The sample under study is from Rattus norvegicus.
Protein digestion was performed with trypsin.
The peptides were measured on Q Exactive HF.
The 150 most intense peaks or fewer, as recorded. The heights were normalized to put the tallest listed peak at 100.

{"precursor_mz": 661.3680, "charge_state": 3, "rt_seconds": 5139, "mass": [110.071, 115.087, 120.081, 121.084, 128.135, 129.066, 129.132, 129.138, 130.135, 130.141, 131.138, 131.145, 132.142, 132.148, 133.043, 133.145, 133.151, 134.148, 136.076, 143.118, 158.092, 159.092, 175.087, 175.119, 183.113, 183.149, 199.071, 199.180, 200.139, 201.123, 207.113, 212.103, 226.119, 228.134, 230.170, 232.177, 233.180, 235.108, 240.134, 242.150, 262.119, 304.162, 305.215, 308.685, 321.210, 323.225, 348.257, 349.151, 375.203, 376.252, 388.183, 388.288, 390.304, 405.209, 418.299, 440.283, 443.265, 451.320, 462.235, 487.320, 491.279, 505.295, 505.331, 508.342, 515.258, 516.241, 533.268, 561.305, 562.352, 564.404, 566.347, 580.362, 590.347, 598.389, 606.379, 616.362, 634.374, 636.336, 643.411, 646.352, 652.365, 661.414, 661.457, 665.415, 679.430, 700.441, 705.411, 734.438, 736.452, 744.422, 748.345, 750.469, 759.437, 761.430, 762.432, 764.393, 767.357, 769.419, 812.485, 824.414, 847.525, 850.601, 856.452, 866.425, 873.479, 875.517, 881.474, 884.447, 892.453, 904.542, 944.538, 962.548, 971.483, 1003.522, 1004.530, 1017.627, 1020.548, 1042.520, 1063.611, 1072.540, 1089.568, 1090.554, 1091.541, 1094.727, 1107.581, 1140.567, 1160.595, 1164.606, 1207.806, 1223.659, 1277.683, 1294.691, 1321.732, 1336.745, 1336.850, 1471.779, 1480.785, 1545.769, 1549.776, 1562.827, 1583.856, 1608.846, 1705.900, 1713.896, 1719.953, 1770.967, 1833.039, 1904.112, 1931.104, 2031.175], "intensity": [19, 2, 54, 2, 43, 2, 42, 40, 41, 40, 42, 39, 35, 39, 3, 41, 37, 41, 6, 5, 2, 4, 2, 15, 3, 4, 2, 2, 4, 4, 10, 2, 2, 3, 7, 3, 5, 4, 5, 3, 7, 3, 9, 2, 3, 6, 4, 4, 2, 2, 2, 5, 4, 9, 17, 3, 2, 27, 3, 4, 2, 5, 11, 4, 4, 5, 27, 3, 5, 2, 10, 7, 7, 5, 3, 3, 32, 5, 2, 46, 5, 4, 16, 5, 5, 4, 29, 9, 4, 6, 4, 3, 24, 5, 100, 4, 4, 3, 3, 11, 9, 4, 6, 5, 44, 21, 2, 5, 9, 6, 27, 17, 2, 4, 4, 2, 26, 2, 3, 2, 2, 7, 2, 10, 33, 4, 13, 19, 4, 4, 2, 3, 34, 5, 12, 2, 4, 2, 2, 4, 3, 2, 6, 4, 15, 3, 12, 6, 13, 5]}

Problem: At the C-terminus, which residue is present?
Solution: The residue is arginine (R).

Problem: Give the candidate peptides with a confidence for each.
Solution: [TMTpro]-ISEAGLSFNLIQTER [99%]

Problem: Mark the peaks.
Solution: [(120.081, "Imm-F"), (121.084, "Imm-F iso1"), (128.135, "reporter"), (129.066, "int(AG)"), (129.132, "reporter"), (129.138, "reporter"), (130.135, "reporter"), (130.141, "reporter"), (131.138, "reporter"), (131.145, "reporter"), (132.142, "reporter"), (132.148, "reporter"), (133.145, "reporter"), (133.151, "reporter"), (134.148, "reporter"), (158.092, "y1-NH3"), (175.119, "y1"), (183.113, "int(LS-H2O)"), (200.139, "int(NL-CO)"), (201.123, "int(LS)"), (207.113, "int(SF-CO)"), (228.134, "int(NL)"), (235.108, "int(SF)"), (242.150, "int(IQ)"), (262.119, "int(FN)"), (304.162, "y2"), (305.215, "intact tag"), (349.151, "int(SFN)"), (375.203, "int(FNL)"), (388.183, "y3-NH3"), (390.304, "a1"), (405.209, "y3"), (418.299, "b1"), (462.235, "int(LSFN)"), (487.320, "b2-H2O"), (505.331, "b2"), (515.258, "y4-H2O"), (516.241, "y4-NH3"), (533.268, "y4"), (606.379, "a3"), (616.362, "b3-H2O"), (634.374, "b3"), (646.352, "y5"), (705.411, "b4"), (734.438, "a5"), (744.422, "b5-H2O"), (759.437, "y6"), (762.432, "b5"), (847.525, "a6"), (856.452, "y7-NH3"), (873.479, "y7"), (875.517, "b6"), (944.538, "b7-H2O"), (962.548, "b7"), (1003.522, "y8-NH3"), (1004.530, "y8-NH3 iso1"), (1020.548, "y8"), (1089.568, "y9-H2O"), (1090.554, "y9-NH3"), (1107.581, "y9"), (1223.659, "b9"), (1277.683, "y11"), (1336.745, "b10")]

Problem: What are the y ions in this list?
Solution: y1, y2, y3, y4, y5, y6, y7, y8, y9 and y11.

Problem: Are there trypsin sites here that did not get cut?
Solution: None present.

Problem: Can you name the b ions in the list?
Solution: b1, b2, b3, b4, b5, b6, b7, b9 and b10.